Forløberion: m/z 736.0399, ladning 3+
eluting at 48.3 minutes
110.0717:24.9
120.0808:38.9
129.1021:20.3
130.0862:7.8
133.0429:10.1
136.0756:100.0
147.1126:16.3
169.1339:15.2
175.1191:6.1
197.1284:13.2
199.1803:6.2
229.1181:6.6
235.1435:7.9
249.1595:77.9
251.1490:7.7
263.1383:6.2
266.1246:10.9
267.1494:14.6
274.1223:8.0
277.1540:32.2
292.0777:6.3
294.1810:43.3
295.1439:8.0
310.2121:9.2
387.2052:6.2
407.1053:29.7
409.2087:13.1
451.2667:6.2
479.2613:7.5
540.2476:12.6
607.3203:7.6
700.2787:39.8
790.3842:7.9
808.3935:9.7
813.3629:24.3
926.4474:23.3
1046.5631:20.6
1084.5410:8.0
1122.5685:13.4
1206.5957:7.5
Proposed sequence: IYVELHQNSPVLIC(cam)MDFK
Est. probability: 0.99
Close rivals: -
Chemical formula: C100H156N24O28S2
Calculated monoisotopic mass: 2205.0962 Da
Matched intensity: 87%
Species: Homo sapiens
Observed mass: 2205.098 Da
Annotated peaks: 110.0717 -> imm. H, 120.0808 -> imm. F, 129.1021 -> y1-H2O, 130.0862 -> y1-NH3, 133.0429 -> imm. C(cam), 136.0756 -> imm. Y, 147.1126 -> y1, 169.1339 -> int PV-CO, 197.1284 -> int PV, 229.1181 -> int VE, 235.1435 -> int YV-CO, 249.1595 -> a2, 251.1490 -> int LH, 263.1383 -> int YV, 266.1246 -> int HQ, 274.1223 -> int IC(cam), 277.1540 -> b2, 292.0777 -> int C(cam)M, 294.1810 -> y2, 310.2121 -> int PVL, 387.2052 -> int LIC(cam), 407.1053 -> int C(cam)MD, 409.2087 -> y3, 479.2613 -> int VELH, 540.2476 -> y4, 700.2787 -> y5, 813.3629 -> y6, 926.4474 -> y7, 1084.5410 -> b9, 1122.5685 -> y9

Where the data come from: Organism(s): Homo sapiens. Enzyme: trypsin. Fragmentation used: HCD.